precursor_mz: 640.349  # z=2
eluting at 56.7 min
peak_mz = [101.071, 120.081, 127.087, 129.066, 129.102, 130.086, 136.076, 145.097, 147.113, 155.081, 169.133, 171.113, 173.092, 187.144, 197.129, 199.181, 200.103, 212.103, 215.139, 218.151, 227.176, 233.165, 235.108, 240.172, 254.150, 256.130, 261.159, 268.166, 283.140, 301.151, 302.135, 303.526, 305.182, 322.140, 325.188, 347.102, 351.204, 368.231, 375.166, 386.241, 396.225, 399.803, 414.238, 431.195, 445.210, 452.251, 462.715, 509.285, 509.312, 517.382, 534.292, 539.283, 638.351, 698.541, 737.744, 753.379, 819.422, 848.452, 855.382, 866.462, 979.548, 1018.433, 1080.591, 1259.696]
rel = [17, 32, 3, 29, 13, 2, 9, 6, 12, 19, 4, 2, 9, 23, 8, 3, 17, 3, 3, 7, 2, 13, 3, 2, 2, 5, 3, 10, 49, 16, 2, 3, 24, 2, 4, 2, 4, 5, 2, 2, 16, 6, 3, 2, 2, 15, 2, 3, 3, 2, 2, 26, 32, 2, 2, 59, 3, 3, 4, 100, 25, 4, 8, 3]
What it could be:
  GAATILDVSFSAK (prob. 0.99)
Modifications: none
Elemental formula: C57H94N14O19
Calculated mass: 1278.6820 Da
Share of listed intensity explained: 84%
Backbone bonds with an ion: 11 of 12
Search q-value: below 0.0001
Measured neutral mass: 1278.683 Da
Assigned peaks:
- 101.071: a2
- 120.081: imm F
- 129.066: b2
- 129.102: y1-H2O
- 130.086: y1-NH3
- 145.097: AT-CO internal
- 147.113: y1
- 155.081: AT-H2O internal
- 173.092: AT internal
- 187.144: TI-CO internal
- 197.129: TI-H2O internal
- 199.181: IL-CO internal
- 200.103: b3
- 215.139: TI internal
- 218.151: y2
- 227.176: IL internal
- 235.108: SF internal
- 283.140: b4-H2O
- 301.151: b4
- 302.135: DVS internal
- 305.182: y3
- 322.140: SFS internal
- 386.241: a5
- 396.225: b5-H2O
- 414.238: b5
- 452.251: y4
- 509.312: b6-H2O
- 539.283: y5
- 638.351: y6
- 753.379: y7
- 848.452: y8-H2O
- 866.462: y8
- 979.548: y9
- 1080.591: y10

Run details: The sample comes from Schistosoma mansoni. The sample: material: esophageal fragment; time: adult, 45 days after mouse infection. The protease used was trypsin.